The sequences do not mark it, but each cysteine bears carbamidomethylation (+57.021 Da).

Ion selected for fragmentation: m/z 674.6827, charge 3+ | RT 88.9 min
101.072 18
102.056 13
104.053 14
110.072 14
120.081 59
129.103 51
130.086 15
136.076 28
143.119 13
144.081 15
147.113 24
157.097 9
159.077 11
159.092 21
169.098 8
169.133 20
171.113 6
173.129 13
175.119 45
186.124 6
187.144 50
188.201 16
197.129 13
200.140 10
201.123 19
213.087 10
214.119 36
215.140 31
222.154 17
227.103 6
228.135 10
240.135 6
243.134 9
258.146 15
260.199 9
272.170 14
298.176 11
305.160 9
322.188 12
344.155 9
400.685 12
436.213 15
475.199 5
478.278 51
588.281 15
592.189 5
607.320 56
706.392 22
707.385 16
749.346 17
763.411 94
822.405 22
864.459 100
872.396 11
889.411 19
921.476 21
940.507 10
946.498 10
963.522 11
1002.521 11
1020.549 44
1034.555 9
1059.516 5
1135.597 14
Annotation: 175.119 = y1 +R; 322.188 = y2 +F; 478.278 = y4 +GV; 607.320 = y5 +E; 706.392 = y6 +V; 763.411 = y7 +G; 864.459 = y8 +T; 963.522 = y9 +V; 1020.549 = y10 +G; 475.199 = b4; 588.281 = b5 +I; 889.411 = b8 +ETA; 1059.516 = b10 +LG; 305.160 = y2-NH3; 946.498 = y9-NH3; 129.103 = internal-GV-CO; 143.119 = internal-LG-CO; 157.097 = internal-GV; 159.077 = internal-TG; 171.113 = internal-LG; 173.129 = internal-VT-CO; 200.140 = internal-NI-CO; 201.123 = internal-VT; 215.140 = internal-IE-CO; 228.135 = internal-NI; 240.135 = internal-GVT-H2O; 243.134 = internal-IE; 258.146 = internal-GVT; 344.155 = internal-TQN; 101.072 = imm(Q); 102.056 = imm(E); 104.053 = imm(M); 120.081 = imm(F)
Top hit: MTQNIETALGVTGVEGVFR
How sure: 0.99
Mods: none
Formula: C87H144N24O29S
Matched intensity: 62%
Protein: Serine/threonine-protein kinase SMG1 (SMG1, Q96Q15)
Protein positions: 2375-2393
Observed mass: 2021.026 Da
Residues the ladder does not order: M1-N4, E6-A8, G16-V17

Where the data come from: The biological material was derived from Homo sapiens. Conditions of this sample: material: kidney tissue; method: LC-MS/MS, Q Exactive HF. Proteolysis was carried out with trypsin. MS/MS fragmentation: HCD.